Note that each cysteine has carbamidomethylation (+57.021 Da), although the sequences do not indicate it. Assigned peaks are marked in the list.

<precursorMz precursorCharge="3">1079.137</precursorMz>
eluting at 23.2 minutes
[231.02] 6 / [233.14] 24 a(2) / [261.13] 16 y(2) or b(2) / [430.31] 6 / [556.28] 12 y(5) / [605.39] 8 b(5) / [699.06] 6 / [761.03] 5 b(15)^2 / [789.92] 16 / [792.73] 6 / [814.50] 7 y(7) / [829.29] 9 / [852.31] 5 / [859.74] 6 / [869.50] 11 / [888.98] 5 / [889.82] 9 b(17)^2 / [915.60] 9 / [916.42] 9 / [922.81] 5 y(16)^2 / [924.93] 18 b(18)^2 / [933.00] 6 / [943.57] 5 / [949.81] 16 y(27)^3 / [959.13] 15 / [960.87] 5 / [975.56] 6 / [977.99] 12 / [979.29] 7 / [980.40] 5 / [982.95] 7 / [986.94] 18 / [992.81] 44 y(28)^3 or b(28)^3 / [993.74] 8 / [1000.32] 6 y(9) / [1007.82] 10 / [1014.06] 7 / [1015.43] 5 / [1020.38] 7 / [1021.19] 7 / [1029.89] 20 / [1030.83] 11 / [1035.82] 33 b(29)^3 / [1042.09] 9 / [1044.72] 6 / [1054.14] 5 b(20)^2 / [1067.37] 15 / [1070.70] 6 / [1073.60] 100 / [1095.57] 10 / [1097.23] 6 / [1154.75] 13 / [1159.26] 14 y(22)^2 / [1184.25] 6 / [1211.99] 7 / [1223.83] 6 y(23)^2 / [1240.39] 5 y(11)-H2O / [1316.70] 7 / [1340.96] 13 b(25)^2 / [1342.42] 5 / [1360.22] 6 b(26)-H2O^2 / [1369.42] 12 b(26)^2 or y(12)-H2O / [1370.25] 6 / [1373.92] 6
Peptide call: FLETNGKEGAGASEEEKAEEEADEEGHTEL - secure
PTMs: none
Molecular formula: C133H203N35O59
Calculated mass: 3234.3960 Da
Matched intensity: 37%
Bond coverage: 13 of 29
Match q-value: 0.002
Order taken from the database: F1-E3, T4-N5, G6-K7, G9-E14, E16-K17, A22-D23, G26-E29

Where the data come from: Taxon: Caenorhabditis elegans. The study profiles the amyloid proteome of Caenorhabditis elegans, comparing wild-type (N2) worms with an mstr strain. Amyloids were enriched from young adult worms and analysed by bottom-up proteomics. Experimental condition: strain: N2; genotype: wild type; material: whole worms; time: young adult; extract: amyloid enrichment (water-recovered, NaCl-precipitated insoluble fraction). Digest: trypsin. For these measurements the instrument was Orbitrap Fusion Lumos and fragmentation was done by HCD. Expect fragment mass errors of up to 0.5 m/z.